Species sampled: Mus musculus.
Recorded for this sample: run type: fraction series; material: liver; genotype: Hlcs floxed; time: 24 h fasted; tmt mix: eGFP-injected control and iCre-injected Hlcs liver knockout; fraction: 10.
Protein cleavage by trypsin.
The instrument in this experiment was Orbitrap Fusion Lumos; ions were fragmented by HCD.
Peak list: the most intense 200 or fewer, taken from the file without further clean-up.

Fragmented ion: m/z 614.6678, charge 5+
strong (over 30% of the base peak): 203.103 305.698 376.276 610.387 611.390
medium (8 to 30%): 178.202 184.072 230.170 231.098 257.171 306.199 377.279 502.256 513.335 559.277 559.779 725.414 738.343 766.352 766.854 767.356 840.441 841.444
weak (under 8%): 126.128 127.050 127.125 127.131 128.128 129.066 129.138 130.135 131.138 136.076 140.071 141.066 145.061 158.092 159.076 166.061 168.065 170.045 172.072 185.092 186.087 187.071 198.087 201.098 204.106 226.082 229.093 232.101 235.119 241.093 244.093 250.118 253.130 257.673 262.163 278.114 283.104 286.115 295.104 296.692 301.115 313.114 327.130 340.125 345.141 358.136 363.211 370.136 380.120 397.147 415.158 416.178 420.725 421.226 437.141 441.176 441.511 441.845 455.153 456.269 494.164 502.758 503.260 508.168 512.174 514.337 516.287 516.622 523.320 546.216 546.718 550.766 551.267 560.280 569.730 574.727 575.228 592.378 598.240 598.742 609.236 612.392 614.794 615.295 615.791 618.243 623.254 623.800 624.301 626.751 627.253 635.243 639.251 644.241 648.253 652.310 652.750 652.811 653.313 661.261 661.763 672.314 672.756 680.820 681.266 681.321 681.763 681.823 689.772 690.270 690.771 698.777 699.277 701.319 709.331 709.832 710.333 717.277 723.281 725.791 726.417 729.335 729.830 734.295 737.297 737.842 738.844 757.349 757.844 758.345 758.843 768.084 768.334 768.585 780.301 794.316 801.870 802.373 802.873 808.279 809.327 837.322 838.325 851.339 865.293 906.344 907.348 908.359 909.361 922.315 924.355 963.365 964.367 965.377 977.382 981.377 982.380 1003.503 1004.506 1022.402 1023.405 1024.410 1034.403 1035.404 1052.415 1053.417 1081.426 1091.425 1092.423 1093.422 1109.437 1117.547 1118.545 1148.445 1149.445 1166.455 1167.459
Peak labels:
376.276,y1
513.335,y2
257.171,y2 2+
610.387,y3
305.698,y3 2+
725.414,y4
363.211,y4 2+
840.441,y5
420.725,y5 2+
1003.503,y6
502.256,y6 2+
1117.547,y7
559.277,y7 2+
623.800,y8 2+
652.310,y9 2+
680.820,y10 2+
709.331,y11 2+
737.842,y12 2+
766.352,y13 2+
801.870,y14 2+
231.098,b2
345.141,b3
416.178,b4
1024.410,b11
1081.426,b12
569.730,b13 2+
598.240,b14 2+
626.751,b15 2+
698.777,b17 2+
734.295,b18 2+
592.378,y3-H2O
550.766,y7-NH3 2+
672.314,y10-NH3 2+
729.335,y12-NH3 2+
757.349,y13-H2O 2+
757.844,y13-NH3 2+
327.130,b3-H2O
618.243,b15-NH3 2+
661.261,b16-H2O 2+
689.772,b17-H2O 2+
203.103,a2
768.084,precursor 4+
127.050,internal GS-H2O
129.066,internal AG
145.061,internal GS
158.092,internal NA-CO
159.076,internal GE-CO
172.072,internal GGG
186.087,internal NA
187.071,internal GE
226.082,internal EN-H2O
229.093,internal GGGG
235.119,internal PH
244.093,internal EN
250.118,internal NY-CO
278.114,internal NY
301.115,internal GDQ
358.136,internal NAGD
508.168,internal NYDD
136.076,Y immonium
230.170,whole tag
126.128,tag reporter
127.125,tag reporter
127.131,tag reporter
128.128,tag reporter
129.138,tag reporter
130.135,tag reporter
131.138,tag reporter
204.106,a2 isotope
232.101,b2 isotope
257.673,y2 2+ isotope
306.199,y3 2+ isotope
377.279,y1 isotope
421.226,y5 2+ isotope
502.758,y6 2+ isotope
503.260,y6 2+ 2nd isotope
514.337,y2 isotope
598.742,b14 2+ isotope
611.390,y3 isotope
612.392,y3 2nd isotope
624.301,y8 2+ isotope
627.253,b15 2+ isotope
652.811,y9 2+ isotope
653.313,y9 2+ 2nd isotope
661.763,b16-H2O 2+ isotope
681.321,y10 2+ isotope
681.823,y10 2+ 2nd isotope
690.270,b17-H2O 2+ isotope
690.771,b17-H2O 2+ 2nd isotope
699.277,b17 2+ isotope
709.832,y11 2+ isotope
710.333,y11 2+ 2nd isotope
726.417,y4 isotope
729.830,y12-NH3 2+ isotope
738.343,y12 2+ isotope
738.844,y12 2+ 2nd isotope
758.345,y13-NH3 2+ isotope
758.843,y13-NH3 2+ 2nd isotope
766.854,y13 2+ isotope
767.356,y13 2+ 2nd isotope
768.334,precursor 4+ isotope
768.585,precursor 4+ 2nd isotope
802.373,y14 2+ isotope
802.873,y14 2+ 2nd isotope
841.444,y5 isotope
1004.506,y6 isotope
1118.545,y7 isotope
First choice: TENAGDQHGGGGGGGSGAAGGGGGENYDDPHK[TMT6plex], 99%
Chemical formula: C119[13C]4H182N41[15N]O51 | Monoisotopic mass: 3068.3044 Da | Matched intensity: 71% | Backbone bonds with an ion: 23 of 31 | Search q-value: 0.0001 | Protein's organism: Mus musculus | Residues the ladder does not order: T1-E2, G5-G11, S16-G17